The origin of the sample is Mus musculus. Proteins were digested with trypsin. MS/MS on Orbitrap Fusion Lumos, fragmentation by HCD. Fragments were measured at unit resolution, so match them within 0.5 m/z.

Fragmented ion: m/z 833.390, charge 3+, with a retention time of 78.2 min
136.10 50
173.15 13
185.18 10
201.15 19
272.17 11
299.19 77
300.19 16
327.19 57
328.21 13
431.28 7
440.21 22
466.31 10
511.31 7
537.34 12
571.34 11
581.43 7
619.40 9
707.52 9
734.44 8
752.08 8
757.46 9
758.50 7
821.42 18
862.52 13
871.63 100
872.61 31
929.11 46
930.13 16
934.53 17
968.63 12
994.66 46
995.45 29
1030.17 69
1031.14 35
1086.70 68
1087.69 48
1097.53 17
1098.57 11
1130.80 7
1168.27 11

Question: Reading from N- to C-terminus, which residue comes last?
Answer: K (lysine).

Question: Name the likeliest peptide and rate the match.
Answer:
  YYLAMDPMSESLYLSDTNTRK - confident

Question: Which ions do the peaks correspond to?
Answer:
immonium Y	136.10
a2	299.19
b2	327.19
b3	440.21
b4	511.31
y15+++	581.43
y5	619.40
y6	734.44
y13++ or b6	757.46
y7	821.42
y15-H2O++	862.52
y15++	871.63
y16++	929.11
y8	934.53
y17++	994.66
y18++	1030.17
y19++	1086.70
y9	1097.53
y20++	1168.27

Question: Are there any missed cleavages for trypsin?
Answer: Number missed: 1, directly after R20.

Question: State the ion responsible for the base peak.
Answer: m/z 871.63 = y15++; the last 15 residues (PMSESLYLSDTNTRK), charge 2+.

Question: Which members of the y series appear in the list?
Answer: y5, y6, y7, y8, y9, y15, y16, y17, y18, y19 and y20.

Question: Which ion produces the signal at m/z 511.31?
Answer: The annotation at m/z 511.31 is b4, which stands for the first 4 residues (YYLA), charge 1+.